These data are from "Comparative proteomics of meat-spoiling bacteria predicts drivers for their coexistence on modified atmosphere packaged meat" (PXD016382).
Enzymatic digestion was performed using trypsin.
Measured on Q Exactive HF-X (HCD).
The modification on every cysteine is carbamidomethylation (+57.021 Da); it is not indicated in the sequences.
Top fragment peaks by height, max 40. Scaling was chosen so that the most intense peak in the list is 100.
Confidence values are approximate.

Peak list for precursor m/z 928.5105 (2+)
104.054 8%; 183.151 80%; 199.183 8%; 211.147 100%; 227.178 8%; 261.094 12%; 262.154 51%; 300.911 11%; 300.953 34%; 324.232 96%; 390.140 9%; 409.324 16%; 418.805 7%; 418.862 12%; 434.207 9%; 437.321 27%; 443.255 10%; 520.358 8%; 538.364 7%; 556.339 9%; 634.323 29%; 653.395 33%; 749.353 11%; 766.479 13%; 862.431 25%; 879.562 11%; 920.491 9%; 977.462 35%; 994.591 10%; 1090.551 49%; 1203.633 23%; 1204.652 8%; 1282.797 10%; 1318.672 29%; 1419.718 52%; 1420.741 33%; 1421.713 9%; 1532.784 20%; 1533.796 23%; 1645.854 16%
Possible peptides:
  PILLTDILDLDSLGDSR, probability 0.90
Mods: none | Monoisotopic mass: 1854.9939 Da | Error: +6.8 ppm | Protein match: PucR family transcriptional regulator (RAK27_17025, A0AAW9JYG8) | Residues: 2-18 | Protein's organism: Carnobacterium maltaromaticum
Identified fragments:
211.147  b2
324.232  b3
183.151  a2
1419.718  y13
262.154  y2
1090.551  y10
977.462  y9
653.395  b6
634.323  y6
1318.672  y12
437.321  b4
862.431  y8
1533.796  y14 isotope
1203.633  y11
1532.784  y14
1645.854  y15
409.324  a4
766.479  b7
749.353  y7
879.562  b8
443.255  int LLTD
994.591  b9
434.207  y4
520.358  b5-H2O
227.178  int IL
199.183  int IL-CO
538.364  b5